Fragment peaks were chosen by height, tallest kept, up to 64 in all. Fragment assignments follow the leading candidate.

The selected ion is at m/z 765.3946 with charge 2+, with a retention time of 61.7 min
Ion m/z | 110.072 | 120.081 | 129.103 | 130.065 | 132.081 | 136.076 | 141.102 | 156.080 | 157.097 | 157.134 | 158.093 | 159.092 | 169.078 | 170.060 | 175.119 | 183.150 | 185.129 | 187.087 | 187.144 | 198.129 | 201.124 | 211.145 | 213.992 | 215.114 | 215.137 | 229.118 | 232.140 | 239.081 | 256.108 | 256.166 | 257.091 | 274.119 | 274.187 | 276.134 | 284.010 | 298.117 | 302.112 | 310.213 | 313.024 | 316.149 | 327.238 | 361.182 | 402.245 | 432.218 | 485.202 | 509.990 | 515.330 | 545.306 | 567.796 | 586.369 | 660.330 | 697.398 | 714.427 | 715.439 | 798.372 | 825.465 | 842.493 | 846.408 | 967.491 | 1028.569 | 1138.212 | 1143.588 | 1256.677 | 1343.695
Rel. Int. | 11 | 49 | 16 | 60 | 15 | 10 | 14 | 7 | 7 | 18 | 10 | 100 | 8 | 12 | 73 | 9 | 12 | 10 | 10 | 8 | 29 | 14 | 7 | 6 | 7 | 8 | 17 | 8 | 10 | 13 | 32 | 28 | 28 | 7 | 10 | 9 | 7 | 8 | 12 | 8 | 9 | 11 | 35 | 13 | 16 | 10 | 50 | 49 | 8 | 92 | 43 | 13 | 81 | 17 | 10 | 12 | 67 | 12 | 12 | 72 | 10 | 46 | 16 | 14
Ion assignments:
- 157.134: AL-CO internal
- 158.093: y1-NH3
- 159.092: immonium W
- 175.119: y1
- 185.129: AL internal
- 201.124: SL internal
- 229.118: LD internal
- 256.108: b2-H2O
- 274.119: b2
- 274.187: y2
- 302.112: DW internal
- 316.149: SLD internal
- 402.245: y3
- 515.330: y4
- 586.369: y5
- 697.398: y6-NH3
- 714.427: y6
- 825.465: y7-NH3
- 842.493: y7
- 1028.569: y8
- 1143.588: y9
- 1256.677: y10
- 1343.695: y11
Peptide: WSLDWQQALQVR
Chance of being right: 0.99
Mods: none | Formula: C70H104N20O19 | Calculated monoisotopic mass: 1528.7787 Da | Error: -2.6 ppm | Bonds covered: 11 of 11 | Measured neutral mass: 1528.775 Da | Order not fixed by the main ion series: none

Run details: Source species: Homo sapiens. Peptide fragmentation: HCD.